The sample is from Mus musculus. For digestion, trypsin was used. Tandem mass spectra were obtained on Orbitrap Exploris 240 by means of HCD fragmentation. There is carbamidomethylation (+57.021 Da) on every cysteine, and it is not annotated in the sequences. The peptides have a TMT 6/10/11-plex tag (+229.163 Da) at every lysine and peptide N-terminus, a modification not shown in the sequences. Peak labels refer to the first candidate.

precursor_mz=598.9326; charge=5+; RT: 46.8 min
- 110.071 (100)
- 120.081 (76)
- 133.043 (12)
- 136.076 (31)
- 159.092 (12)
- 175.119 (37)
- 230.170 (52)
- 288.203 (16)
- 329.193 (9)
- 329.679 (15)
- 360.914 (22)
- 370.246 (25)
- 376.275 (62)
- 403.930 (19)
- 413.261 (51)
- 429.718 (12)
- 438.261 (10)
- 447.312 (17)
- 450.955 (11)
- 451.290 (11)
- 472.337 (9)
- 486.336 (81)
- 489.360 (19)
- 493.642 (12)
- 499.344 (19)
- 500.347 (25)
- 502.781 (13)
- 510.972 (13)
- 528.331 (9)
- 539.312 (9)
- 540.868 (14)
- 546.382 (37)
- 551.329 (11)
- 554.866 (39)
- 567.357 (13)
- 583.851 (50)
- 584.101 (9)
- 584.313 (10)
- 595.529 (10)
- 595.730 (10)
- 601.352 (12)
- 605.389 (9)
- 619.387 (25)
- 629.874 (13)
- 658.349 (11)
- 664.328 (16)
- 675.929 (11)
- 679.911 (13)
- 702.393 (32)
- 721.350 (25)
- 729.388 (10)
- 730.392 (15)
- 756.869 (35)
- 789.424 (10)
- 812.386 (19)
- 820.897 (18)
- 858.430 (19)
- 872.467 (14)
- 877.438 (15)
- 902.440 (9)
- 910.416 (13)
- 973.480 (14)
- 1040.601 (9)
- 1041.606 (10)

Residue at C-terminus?
Arginine, R.

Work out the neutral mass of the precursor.
Computed: 2989.627 Da. Method: (m/z − 1.00728) × 5.

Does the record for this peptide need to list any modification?
No, nothing to report.

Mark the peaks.
175.119 -> y1 +R; 438.261 -> y5^2+; 502.781 -> y6^2+ +E; 584.313 -> y7^2+ +Y; 664.328 -> y8^2+ +C; 721.350 -> y9^2+ +N; 756.869 -> y10^2+ +A; 820.897 -> y11^2+ +Q; 877.438 -> y12^2+ +L; 486.336 -> b5^2+; 554.866 -> b6^2+ +H; 370.246 -> b6^3+; 619.387 -> b7^2+ +E; 413.261 -> b7^3+; 675.929 -> b8^2+ +L; 450.955 -> b8^3+; 493.642 -> b9^3+ +Q; 812.386 -> y11-17^2+; 595.529 -> prec-17^5+; 110.071 -> imm H; 133.043 -> imm C(cam); 136.076 -> imm Y; 230.170 -> intact tag; 451.290 -> b8^3+ iso1; 595.730 -> prec-17^5+ iso1

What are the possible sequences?
1. LTGIKHELQANCYEEVKDR (confidence 0.99)

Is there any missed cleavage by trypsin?
2 missed: after K5 and K17.